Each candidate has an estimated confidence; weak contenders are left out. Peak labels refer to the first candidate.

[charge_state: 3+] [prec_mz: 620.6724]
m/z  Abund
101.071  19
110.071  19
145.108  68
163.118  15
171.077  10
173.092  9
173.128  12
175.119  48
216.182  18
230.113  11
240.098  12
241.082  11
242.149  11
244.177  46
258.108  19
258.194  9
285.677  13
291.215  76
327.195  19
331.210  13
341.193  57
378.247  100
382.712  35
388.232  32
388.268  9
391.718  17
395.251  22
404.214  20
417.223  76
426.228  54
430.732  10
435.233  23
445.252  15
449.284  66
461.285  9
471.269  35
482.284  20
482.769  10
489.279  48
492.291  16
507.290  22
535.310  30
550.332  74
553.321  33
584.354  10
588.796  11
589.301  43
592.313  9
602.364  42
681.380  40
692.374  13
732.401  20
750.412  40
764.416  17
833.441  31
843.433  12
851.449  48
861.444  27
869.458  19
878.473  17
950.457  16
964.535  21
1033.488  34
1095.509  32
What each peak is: 291.215 y1, 378.247 y2, 449.284 y3, 550.332 y4, 750.412 y6, 878.473 y7, 258.194 b1, 395.251 b2, 482.284 b3, 553.321 b4, 681.380 b5, 341.193 b5++, 391.718 b6++, 869.458 b7, 435.233 b7++, 732.401 y6-H2O, 861.444 y7-NH3, 430.732 y7-H2O++, 535.310 b4-H2O, 764.416 b6-H2O, 382.712 b6-H2O++, 851.449 b7-H2O, 426.228 b7-H2O++, 964.535 b8-H2O, 482.769 b8-H2O++, 173.092 internal AT, 230.113 internal QT, 240.098 internal QE-H2O, 242.149 internal IQ, 258.108 internal QE, 101.071 imm Q, 110.071 imm H, 145.108 intact tag
Candidate sequences: {"(itraq4)-LHSAQTSIQEATASK(itraq4)": "firm, 99%"}
Molecular formula: C73[13C]6H134N22[15N]2O27
Monoisotopic mass: 1858.9992 Da
Bonds covered: 13 of 14
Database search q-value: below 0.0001
Protein: Nuclear pore membrane glycoprotein 210 (Nup210, Q9QY81)
Position in protein: 1562-1576
Neutral mass: 1858.995 Da

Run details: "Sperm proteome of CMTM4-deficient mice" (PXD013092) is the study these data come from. In terms of species, the sample is from Mus musculus. Conditions of this sample: material: sperm; itraq mix: Cmtm4 knockout and wild type. Protein cleavage by trypsin. The spectra were recorded on Q Exactive.